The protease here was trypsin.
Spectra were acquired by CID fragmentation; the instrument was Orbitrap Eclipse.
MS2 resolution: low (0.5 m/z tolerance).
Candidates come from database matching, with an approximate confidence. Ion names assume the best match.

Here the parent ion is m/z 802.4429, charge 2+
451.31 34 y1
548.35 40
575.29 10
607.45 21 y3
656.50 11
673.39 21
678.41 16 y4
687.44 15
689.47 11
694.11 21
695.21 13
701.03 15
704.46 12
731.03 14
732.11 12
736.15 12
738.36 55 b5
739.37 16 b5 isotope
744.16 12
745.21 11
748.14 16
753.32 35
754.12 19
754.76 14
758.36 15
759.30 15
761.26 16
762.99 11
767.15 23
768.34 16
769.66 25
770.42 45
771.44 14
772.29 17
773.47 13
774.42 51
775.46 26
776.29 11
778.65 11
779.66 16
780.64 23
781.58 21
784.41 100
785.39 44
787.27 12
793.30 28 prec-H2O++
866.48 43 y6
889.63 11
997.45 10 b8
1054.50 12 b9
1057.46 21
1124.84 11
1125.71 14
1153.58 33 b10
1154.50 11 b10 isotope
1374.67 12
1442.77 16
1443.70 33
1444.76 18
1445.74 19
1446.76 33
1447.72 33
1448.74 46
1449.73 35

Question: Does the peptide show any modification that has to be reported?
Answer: Yes. Mods: a TMTpro tag on the N-terminus and a TMTpro tag on K11.

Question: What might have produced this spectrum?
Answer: [TMTpro]-GSSSDSTAGVK[TMTpro] [near certain, 99%]

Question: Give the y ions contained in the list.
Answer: y1, y3, y4 and y6.

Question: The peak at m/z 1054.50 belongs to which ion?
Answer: Peak m/z 1054.50 -> b9: the first 9 residues (GSSSDSTAG), charge 1+.